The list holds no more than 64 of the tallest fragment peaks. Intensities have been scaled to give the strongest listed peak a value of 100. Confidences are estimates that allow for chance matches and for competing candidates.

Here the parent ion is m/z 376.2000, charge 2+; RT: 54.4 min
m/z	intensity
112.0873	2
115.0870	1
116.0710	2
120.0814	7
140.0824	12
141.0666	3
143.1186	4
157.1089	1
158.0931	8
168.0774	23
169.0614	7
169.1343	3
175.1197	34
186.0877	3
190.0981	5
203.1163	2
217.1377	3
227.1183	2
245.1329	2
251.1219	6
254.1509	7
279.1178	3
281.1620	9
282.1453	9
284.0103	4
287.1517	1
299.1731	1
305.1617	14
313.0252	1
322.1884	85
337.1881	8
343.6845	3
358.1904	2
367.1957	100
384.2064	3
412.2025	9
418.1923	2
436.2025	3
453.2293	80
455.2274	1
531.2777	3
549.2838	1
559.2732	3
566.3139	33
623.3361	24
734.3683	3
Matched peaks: 112.0873 (imm R-NH3), 120.0814 (imm F), 157.1089 (y1-H2O), 158.0931 (a2), 168.0774 (b2-H2O), 169.0614 (b2-NH3), 175.1197 (y1), 186.0877 (b2), 217.1377 (int LM-CO), 245.1329 (int LM), 251.1219 (int MF-CO), 279.1178 (int MF), 281.1620 (b3-H2O), 282.1453 (b3-NH3), 299.1731 (b3), 305.1617 (y2-NH3), 322.1884 (y2), 367.1957 (precursor-H2O++), 412.2025 (b4-H2O), 436.2025 (y3-NH3), 453.2293 (y3), 549.2838 (y4-NH3), 559.2732 (b5-H2O), 566.3139 (y4), 623.3361 (y5)
First choice: QGLMFR, 99%
Calculated mass: 750.3847 Da
Mass error: +1.0 ppm
Bonds covered: 5 of 5
Species: Homo sapiens
Precursor neutral mass: 750.385 Da

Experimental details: Sample organism: Homo sapiens. The data were collected using HCD fragmentation.